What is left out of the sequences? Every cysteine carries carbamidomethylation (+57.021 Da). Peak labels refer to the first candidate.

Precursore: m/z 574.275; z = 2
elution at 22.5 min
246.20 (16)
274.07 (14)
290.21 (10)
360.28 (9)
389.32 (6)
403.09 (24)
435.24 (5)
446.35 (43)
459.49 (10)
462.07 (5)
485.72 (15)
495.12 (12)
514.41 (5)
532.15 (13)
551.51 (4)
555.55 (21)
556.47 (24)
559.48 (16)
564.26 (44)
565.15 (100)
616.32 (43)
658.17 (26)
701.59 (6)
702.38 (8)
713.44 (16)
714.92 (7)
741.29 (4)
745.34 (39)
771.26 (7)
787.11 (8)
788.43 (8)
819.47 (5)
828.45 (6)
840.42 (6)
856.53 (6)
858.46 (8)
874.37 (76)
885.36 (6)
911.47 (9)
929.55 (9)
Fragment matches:
- 246.20: a2
- 274.07: b2
- 290.21: y2
- 389.32: y3
- 403.09: b3
- 446.35: y4
- 532.15: b4
- 559.48: y5
- 565.15: prec-18^2+
- 616.32: y6
- 702.38: b6
- 741.29: b7-18
- 745.34: y7
- 840.42: b8-18
- 856.53: y8-18
- 858.46: b8
- 874.37: y8
Match: CLEEGLGVDR
Confidence: confident
Modifications: only the fixed ones
Chemical formula: C46H78N14O18S
Backbone bonds with an ion: 7 of 9
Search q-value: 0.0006
Organism: Mus musculus
Order not shown by the fragments: C1-L2, D9-R10

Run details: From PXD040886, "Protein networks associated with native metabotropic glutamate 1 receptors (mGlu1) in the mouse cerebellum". The biological source of the sample is Mus musculus. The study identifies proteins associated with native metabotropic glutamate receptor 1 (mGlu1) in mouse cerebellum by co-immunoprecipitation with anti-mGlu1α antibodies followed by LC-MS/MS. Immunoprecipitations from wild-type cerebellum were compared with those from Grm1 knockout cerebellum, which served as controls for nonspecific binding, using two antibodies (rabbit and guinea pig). Protease: trypsin. Run on LTQ Orbitrap, fragmented with CID. Expect fragment mass errors of up to 0.5 m/z.